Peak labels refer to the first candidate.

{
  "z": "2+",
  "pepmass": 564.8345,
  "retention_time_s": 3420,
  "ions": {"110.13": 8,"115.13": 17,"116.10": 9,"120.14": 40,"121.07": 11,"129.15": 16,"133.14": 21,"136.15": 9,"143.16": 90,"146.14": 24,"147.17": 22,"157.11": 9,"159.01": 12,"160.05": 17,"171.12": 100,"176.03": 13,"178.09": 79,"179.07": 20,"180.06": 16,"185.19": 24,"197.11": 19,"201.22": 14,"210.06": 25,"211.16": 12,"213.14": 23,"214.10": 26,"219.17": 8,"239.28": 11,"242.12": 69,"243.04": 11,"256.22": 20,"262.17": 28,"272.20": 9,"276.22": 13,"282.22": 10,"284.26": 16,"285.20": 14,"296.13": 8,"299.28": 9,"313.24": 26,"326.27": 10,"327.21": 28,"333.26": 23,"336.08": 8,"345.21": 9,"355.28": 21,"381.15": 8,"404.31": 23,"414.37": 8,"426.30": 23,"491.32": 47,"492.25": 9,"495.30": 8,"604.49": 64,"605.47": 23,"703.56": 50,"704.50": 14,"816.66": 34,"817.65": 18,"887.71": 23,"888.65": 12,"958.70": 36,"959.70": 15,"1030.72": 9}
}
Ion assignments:
703.56,y6
816.66,y7 +L
887.71,y8 +A
958.70,y9 +A
171.12,b1 +[+57.0215]-L
242.12,b2 +A
313.24,b3 +A
426.30,b4 +L
129.15,y1-H2O
143.16,a1
214.10,a2
704.50,y6 isotope
817.65,y7 isotope
888.65,y8 isotope
959.70,y9 isotope
Best hit: [+57.0215]-LAALEKAEVK
Certainty: likely
Competing matches: n/a
Observed mass: 1127.654 Da

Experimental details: Digestion of the proteins employed trypsin. Method used for fragmentation: HCD. Low-resolution MS/MS; allow 0.5 m/z on fragment masses.